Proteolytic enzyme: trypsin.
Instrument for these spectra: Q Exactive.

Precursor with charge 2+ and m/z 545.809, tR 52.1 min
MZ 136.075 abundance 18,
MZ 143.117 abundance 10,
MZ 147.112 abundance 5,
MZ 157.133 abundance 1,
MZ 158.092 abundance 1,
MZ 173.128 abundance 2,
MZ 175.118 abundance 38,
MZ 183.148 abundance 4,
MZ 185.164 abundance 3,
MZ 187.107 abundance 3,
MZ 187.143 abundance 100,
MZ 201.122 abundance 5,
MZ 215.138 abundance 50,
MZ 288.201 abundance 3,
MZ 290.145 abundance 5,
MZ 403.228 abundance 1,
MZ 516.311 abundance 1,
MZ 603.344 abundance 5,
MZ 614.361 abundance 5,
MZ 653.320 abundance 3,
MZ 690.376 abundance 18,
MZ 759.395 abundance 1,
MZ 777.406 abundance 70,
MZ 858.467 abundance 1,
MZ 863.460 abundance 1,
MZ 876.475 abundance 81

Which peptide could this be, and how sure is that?
TLVSSSLIDR
Reliability: 0.99
Alternative assignments: none in contention

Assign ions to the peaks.
187.143 = a(2), 876.475 = y(8), 777.406 = y(7), 215.138 = b(2), 175.118 = y(1), 690.376 = y(6), 201.122 = int. SL, 290.145 = y(2), 603.344 = y(5), 187.107 = int. VS, 173.128 = int. SL-28, 759.395 = y(7)-18, 516.311 = y(4), 403.228 = y(3), 858.467 = y(8)-18, 158.092 = y(1)-17

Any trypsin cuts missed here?
Zero.

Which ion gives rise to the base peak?
m/z 187.143 corresponds to a(2), i.e. the first 2 residues (TL), charge 1+, minus CO.